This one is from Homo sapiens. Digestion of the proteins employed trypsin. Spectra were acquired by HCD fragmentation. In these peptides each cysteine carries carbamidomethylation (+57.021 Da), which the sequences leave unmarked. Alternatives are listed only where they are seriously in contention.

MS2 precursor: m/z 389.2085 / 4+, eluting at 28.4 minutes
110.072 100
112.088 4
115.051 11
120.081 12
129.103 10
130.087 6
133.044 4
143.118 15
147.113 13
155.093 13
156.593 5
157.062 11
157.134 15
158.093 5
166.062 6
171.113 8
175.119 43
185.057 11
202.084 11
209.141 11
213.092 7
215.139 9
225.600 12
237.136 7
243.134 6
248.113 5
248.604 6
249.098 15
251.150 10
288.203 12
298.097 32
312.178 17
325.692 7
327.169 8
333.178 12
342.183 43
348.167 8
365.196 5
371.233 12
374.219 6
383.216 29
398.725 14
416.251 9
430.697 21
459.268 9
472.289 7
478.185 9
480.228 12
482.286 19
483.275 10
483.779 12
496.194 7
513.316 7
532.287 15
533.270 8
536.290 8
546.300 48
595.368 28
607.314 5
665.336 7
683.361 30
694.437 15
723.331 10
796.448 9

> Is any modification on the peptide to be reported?
No, nothing to report.

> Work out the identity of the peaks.
y1 +R = 175.119, y2 +H = 312.178, y2++ = 156.593, y3 +A = 383.216, y4 +V = 482.286, y5 +L = 595.368, y6 +V = 694.437, y7++ +H = 416.251, b2 +HC = 298.097, b4 +PT = 496.194, b4++ = 248.604, b6 +VQ = 723.331, b7++ +H = 430.697, b8++ +V = 480.228, y1-NH3 = 158.093, b4-H2O = 478.185, internal VA-CO = 143.118, internal VA = 171.113, internal HV-CO = 209.141, internal HV = 237.136, internal VQH = 365.196, imm H = 110.072, imm R-NH3 = 112.088, imm C(cam) = 133.044

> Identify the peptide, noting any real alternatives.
{"HCPTVQHVLVAHR": "very high, 99%"}